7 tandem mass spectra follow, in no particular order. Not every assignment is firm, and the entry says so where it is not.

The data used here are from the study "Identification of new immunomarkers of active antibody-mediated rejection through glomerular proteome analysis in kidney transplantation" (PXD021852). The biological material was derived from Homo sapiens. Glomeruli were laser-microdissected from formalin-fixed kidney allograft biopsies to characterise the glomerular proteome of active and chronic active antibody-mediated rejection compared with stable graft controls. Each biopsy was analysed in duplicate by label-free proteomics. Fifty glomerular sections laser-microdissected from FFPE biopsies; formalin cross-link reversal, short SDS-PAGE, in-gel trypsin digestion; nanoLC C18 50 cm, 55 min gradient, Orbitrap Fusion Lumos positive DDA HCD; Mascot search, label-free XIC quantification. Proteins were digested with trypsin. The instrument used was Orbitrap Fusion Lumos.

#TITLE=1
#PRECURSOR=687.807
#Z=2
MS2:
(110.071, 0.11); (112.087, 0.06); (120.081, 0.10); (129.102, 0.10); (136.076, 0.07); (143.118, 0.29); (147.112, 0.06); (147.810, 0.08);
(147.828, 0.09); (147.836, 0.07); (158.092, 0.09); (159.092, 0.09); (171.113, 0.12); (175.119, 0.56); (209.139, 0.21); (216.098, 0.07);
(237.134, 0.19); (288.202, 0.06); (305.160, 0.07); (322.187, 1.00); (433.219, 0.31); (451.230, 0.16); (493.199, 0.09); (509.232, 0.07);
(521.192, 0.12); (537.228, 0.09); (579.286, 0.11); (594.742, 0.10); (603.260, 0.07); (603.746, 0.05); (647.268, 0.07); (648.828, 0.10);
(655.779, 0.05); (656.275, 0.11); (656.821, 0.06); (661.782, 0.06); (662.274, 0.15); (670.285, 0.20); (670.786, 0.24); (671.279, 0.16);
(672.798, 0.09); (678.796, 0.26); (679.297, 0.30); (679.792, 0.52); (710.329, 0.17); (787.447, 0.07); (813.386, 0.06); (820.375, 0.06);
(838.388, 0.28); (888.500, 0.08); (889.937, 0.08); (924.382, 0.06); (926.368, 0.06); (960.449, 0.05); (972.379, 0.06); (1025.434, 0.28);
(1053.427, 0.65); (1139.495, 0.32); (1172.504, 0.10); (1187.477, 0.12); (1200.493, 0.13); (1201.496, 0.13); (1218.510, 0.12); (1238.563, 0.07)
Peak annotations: y1 175.12, y2 322.19, y3 451.23, y4 579.29, y5 710.33, y6 838.39, b2 171.11, b5 537.23, b8 924.38, b9 1053.43, b10 1200.49, y1-NH3 158.09, y2-NH3 305.16, y3-H2O 433.22, y6-H2O 820.38, y7-NH3 972.38, y9-NH3 1187.48, a2 143.12, a5 509.23, a9 1025.43, a10 1172.50, parent-H2O++ 678.80, parent-NH3++ 679.30, internal SQ 216.10, immonium R-NH3 112.09, immonium F 120.08, b10 isotope 1201.50
Proposed sequence: GISQEQMQEFR plus a sodium ion in place of a proton (+21.982 Da), site not determined (90%)
Precursor neutral mass: 1373.599 Da

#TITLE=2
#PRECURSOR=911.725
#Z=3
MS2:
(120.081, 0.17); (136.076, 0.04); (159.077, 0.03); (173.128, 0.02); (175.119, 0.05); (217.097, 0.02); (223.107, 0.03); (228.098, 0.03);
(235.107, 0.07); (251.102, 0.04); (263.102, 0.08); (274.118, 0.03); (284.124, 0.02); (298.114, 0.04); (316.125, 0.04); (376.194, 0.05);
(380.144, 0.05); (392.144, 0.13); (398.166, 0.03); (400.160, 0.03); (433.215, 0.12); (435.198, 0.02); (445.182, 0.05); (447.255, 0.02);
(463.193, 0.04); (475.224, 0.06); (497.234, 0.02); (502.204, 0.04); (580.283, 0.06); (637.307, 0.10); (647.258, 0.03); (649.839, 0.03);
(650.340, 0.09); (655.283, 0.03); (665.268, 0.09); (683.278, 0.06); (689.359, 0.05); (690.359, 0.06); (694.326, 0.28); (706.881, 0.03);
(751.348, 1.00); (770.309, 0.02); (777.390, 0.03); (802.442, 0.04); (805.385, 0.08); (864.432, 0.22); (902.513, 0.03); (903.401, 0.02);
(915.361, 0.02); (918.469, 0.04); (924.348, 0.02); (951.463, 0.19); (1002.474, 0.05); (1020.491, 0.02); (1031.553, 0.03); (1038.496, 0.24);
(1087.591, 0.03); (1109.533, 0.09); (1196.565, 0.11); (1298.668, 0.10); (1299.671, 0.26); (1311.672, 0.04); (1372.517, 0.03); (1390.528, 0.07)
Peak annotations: y1 175.12, y4 376.19, y5 433.22, y6 580.28, y7 637.31, y8 694.33, y9 751.35, y10 864.43, y11 951.46, y12 1038.50, y13 1109.53, y14 1196.57, b5 316.13, b6 463.19, b8 683.28, b9 770.31, b17 1390.53, y12-H2O 1020.49, b5-H2O 298.11, b6-H2O 445.18, b7-H2O 502.20, b8-H2O 665.27, b10-H2O 915.36, b17-H2O 1372.52, a6 435.20, a8 655.28, internal SA 159.08, internal SF-H2O 217.10, internal YS-CO 223.11, internal SF 235.11, internal YS 251.10, immonium F 120.08, immonium Y 136.08
Proposed sequence: GGGGSFGYSYGGGS[Formyl]GGGFSASSLGGGFGGGSR (80%)
Precursor neutral mass: 2732.153 Da

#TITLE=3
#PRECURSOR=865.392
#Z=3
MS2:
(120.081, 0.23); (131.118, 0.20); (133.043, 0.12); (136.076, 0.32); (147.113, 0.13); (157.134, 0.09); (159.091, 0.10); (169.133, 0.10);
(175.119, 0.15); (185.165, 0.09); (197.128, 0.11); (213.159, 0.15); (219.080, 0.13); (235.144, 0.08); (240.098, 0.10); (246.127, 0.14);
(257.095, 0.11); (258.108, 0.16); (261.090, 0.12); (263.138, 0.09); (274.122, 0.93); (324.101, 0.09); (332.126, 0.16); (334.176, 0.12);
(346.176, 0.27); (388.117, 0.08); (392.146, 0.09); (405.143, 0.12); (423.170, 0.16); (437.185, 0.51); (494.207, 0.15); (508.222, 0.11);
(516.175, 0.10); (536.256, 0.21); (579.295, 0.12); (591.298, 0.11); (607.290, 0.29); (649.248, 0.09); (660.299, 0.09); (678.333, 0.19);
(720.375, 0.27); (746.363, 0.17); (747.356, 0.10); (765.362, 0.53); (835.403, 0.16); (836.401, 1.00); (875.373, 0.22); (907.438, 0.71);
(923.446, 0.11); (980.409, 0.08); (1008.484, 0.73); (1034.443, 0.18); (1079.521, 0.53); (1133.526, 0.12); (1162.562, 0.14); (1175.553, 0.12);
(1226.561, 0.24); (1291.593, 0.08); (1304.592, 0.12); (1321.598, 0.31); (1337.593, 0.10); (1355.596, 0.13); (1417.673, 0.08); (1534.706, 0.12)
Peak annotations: y1 147.11, y5 591.30, y6 678.33, y7 765.36, y8 836.40, y9 907.44, y10 1008.48, y11 1079.52, y12 1226.56, y13 1355.60, b2 274.12, b3 437.19, b4 536.26, b5 607.29, b6 720.38, b7 835.40, y7-H2O 747.36, y12-CH4SO 1162.56, y13-CH4SO 1291.59, y13-H2O 1337.59, a2 246.13, a5 579.30, internal M[Oxidation]A 219.08, internal YV-CO 235.14, internal EQ-H2O 240.10, internal EQ 258.11, internal YV 263.14, internal C[Carbamidomethyl]Y 324.10, internal YVA 334.18, internal DFE 392.15, internal QEM[Oxidation] 405.14, internal C[Carbamidomethyl]YV 423.17, internal C[Carbamidomethyl]YVA 494.21, immonium F 120.08, immonium C(cam) 133.04, immonium Y 136.08
Proposed sequence: LC[Carbamidomethyl]YVALDFEQEM[Oxidation]ATAASSSS[Formyl]LEK (45%) or LC[Carbamidomethyl]YVALDFEQEM[Oxidation]ATAASSS[Formyl]SLEK (40%)
Localization is not certain.
Precursor neutral mass: 2593.154 Da

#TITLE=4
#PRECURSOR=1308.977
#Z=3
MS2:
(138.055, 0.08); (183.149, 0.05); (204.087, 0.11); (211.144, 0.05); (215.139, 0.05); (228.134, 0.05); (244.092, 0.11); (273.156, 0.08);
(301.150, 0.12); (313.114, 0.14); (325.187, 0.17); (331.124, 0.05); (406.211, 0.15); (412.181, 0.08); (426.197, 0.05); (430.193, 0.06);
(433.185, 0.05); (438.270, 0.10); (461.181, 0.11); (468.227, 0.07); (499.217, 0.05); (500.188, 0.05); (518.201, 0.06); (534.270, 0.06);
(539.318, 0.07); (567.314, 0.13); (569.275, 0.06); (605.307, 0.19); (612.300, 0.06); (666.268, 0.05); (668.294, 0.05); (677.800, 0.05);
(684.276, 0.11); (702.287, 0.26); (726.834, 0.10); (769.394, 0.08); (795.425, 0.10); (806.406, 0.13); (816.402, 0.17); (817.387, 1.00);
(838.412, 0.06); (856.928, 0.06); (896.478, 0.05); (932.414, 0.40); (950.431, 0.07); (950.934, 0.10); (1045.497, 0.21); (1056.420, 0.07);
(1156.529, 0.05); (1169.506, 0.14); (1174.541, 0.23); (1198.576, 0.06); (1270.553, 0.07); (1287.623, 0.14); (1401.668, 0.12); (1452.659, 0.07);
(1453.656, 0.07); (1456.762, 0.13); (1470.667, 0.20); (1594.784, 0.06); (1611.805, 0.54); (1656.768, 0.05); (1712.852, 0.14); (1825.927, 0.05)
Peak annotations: y3 406.21, y4 534.27, y5 605.31, y7 817.39, y8 932.41, y9 1045.50, y10 1174.54, y11 1287.62, y12 1401.67, y14 1611.81, y14++ 806.41, y15 1712.85, y15++ 856.93, y16 1825.93, b4 301.15, b5 461.18, b6 518.20, b8 702.29, b11 1056.42, b12 1169.51, b13 1270.55, b15 1470.67, b17 1656.77, y10-H2O 1156.53, y14-NH3 1594.78, b6-H2O 500.19, b8-H2O 684.28, b15-H2O 1452.66, a4 273.16, a5 433.19, internal PL-CO 183.15, internal PL 211.14, internal IT 215.14, internal LN 228.13, internal NE 244.09, internal NES-H2O 313.11, internal PLN 325.19, internal NES 331.12, internal PN[Deamidated]AQ 412.18, internal SVNE 430.19, internal PLNL 438.27, internal PPC[Carbamidomethyl]I 468.23, internal PLNLE 567.31, internal PPC[Carbamidomethyl]IT 569.28, b15-H2O isotope 1453.66
Proposed sequence: SGGVC[Carbamidomethyl]GPSPPC[Carbamidomethyl]ITTVSVNESLLTPLNLEIDPN[Deamidated]AQC[Carbamidomethyl]VK (98%)
Calculated monoisotopic mass: 3923.8955 Da | Intensity explained: 81% | Precursor neutral mass: 3923.909 Da

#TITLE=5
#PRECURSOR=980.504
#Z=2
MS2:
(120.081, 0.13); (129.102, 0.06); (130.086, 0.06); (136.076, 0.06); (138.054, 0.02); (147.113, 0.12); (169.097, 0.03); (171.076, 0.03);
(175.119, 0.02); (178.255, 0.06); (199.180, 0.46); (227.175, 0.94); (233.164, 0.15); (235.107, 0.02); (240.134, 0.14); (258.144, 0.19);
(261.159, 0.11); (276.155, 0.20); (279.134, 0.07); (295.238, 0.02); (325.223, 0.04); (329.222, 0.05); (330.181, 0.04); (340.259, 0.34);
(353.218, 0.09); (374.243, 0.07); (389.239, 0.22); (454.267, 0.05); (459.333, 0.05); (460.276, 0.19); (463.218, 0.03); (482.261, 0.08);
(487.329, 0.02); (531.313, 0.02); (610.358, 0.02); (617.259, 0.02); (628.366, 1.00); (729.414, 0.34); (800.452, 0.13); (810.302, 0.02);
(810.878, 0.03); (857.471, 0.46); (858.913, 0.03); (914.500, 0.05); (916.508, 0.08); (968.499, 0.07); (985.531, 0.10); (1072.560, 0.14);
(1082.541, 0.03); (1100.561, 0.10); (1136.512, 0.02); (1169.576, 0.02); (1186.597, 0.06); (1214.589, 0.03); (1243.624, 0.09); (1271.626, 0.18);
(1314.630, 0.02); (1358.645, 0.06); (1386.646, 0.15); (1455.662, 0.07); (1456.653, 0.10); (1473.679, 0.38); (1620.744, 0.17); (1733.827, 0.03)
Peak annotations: y1 147.11, y2 276.16, y3 389.24, y4 460.28, y5 531.31, y6 628.37, y7 729.41, y8 800.45, y9 857.47, y10 985.53, y11 1072.56, y12 1186.60, y13 1243.62, y14 1358.65, y15 1473.68, y16 1620.74, y16++ 810.88, y17 1733.83, b2 227.18, b3 340.26, b4 487.33, y1-H2O 129.10, y1-NH3 130.09, y2-H2O 258.14, y6-H2O 610.36, y10-NH3 968.50, y12-NH3 1169.58, y15-H2O 1455.66, y15-NH3 1456.65, y17-NH3++ 858.91, b13-H2O 1314.63, a2 199.18, a4 459.33, internal PA 169.10, internal LF-CO 233.16, internal PAA 240.13, internal LF 261.16, internal PAAI 353.22, internal LLF 374.24, internal PAAIE 482.26, immonium F 120.08
Proposed sequence: LLLFS[Formyl]DGNSQGATPAAIEK (55%) or LLLFSDGNS[Formyl]QGATPAAIEK (25%)
Localization is not certain.
Precursor neutral mass: 1958.993 Da

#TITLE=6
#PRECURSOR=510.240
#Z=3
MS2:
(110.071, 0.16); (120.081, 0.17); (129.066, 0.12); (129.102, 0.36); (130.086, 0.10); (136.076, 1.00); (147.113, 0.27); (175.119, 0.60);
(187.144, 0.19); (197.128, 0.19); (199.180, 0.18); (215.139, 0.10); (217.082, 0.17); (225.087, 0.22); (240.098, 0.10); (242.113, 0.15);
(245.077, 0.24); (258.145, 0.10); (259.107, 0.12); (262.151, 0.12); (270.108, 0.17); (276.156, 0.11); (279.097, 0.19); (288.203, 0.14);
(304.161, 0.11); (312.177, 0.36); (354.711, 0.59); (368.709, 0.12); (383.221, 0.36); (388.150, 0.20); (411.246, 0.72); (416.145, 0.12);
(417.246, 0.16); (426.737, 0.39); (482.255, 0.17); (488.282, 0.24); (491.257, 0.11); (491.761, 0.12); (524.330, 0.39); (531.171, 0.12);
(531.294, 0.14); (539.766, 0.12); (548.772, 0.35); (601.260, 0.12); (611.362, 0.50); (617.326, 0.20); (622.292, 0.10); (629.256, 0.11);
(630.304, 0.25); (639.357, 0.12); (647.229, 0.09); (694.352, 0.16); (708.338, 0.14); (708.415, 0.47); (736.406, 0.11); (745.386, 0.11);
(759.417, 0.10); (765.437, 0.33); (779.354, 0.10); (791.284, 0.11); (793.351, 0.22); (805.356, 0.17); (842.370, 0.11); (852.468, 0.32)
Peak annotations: no ion series assigned
Proposed sequence: no confident match
Precursor neutral mass: 1527.698 Da

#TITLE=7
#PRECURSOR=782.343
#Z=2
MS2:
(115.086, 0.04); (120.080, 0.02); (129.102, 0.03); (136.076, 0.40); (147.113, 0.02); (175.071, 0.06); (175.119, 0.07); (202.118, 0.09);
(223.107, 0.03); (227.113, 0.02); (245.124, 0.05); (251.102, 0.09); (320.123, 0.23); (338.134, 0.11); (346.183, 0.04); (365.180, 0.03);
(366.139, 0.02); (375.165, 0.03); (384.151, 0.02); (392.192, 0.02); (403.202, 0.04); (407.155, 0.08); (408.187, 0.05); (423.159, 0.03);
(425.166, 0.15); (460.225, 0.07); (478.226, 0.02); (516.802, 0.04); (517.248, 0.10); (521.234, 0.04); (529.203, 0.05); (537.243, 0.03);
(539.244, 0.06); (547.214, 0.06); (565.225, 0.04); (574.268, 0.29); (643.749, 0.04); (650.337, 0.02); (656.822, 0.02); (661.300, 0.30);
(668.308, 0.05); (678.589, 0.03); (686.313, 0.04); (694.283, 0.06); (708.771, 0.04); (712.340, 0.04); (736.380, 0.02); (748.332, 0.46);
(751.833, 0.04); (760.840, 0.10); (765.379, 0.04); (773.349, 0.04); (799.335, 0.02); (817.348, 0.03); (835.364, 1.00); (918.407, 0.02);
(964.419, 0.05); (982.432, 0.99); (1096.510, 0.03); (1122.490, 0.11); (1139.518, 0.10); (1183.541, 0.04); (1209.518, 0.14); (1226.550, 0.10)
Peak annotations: y1 175.12, y4 346.18, y5 403.20, y6 460.23, y7 517.25, y8 574.27, y9 661.30, y10 748.33, y11 835.36, y12 982.43, y13 1139.52, y14 1226.55, b2 175.07, b3 338.13, b4 425.17, y11-H2O 817.35, y12-H2O 964.42, y13-NH3 1122.49, y14-NH3 1209.52, b3-H2O 320.12, b4-H2O 407.16, b5-NH3 565.23, internal SY-CO 223.11, internal SR[Deamidated]-H2O 227.11, internal SR[Deamidated] 245.12, internal SY 251.10, internal SR[Deamidated]F 392.19, internal YSR[Deamidated] 408.19, immonium F 120.08, immonium Y 136.08
Proposed sequence: SSYSR[Deamidated]FSSSGGGGGGGR (90%)
Calculated monoisotopic mass: 1562.6710 Da | Intensity explained: 80% | Precursor neutral mass: 1562.671 Da